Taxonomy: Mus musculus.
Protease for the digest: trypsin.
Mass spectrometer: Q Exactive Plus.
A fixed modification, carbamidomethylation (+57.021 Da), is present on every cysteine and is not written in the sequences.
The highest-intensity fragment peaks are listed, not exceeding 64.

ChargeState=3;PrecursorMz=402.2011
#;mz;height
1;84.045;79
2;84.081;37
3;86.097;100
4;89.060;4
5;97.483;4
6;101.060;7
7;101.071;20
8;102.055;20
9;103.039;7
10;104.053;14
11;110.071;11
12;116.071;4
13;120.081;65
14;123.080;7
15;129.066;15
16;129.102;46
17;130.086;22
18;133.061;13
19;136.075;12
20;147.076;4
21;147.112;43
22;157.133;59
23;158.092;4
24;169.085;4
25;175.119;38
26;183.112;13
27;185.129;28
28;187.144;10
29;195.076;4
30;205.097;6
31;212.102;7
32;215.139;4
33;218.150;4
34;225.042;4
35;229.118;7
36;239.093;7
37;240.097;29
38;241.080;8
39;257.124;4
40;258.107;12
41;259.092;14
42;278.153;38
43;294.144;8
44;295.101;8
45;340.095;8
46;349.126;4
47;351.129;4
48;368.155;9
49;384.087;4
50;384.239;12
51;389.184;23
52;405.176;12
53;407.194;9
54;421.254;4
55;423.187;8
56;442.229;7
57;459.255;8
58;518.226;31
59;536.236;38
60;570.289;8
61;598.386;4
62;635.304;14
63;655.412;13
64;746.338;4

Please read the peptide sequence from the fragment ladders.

The precursor appears at m/z 402.2011 with charge 3+; its neutral mass is 1203.581 Da.

y ions in order from the C-terminus, measured from water plus a proton (19.018):
y1 147.112: +128.094 = K
y2 278.153: +131.041 = M
y3 407.194: +129.041 = E
y4 536.236: +129.042 = E
y5 635.304: +99.068 = V
Between the last y ion and the whole peptide (MH+): 569.28 = a gap that this step does not resolve

b ions in order from the N-terminus, measured from a proton (1.007):
b2 185.129: +184.122 = a gap that could be A + L/I
b4 442.229: +257.100 = a gap that could be A + W, or C(+57.02) + P, or E + Q
b5 570.289: +128.060 = Q

Combined: <184.122><257.100>QVEEMK. These steps give only the mass of each gap.

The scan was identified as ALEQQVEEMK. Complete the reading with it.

- AL: calculated 184.121, observed 184.122
- EQ: calculated 257.101, observed 257.100
The whole peptide comes to 1203.581 Da, against 1203.581 measured.

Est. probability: 0.99
Matched peaks: y1 at 147.112, y2 at 278.153, y3 at 407.194, y4 at 536.236, y5 at 635.304, b2 at 185.129, b4 at 442.229, b5 at 570.289, y1-H2O at 129.102, y1-NH3 at 130.086, y3-H2O at 389.184, y4-H2O at 518.226, y6-NH3 at 746.338, a2 at 157.133, int(VE) at 229.118, int(EQ-H2O) at 240.097, int(EE-H2O) at 241.080, int(QQ) at 257.124, int(EQ) at 258.107, int(EE) at 259.092, immonium E-H2O at 84.045, immonium K-NH3 at 84.081, immonium L/I at 86.097, immonium Q at 101.071, immonium E at 102.055, immonium M at 104.053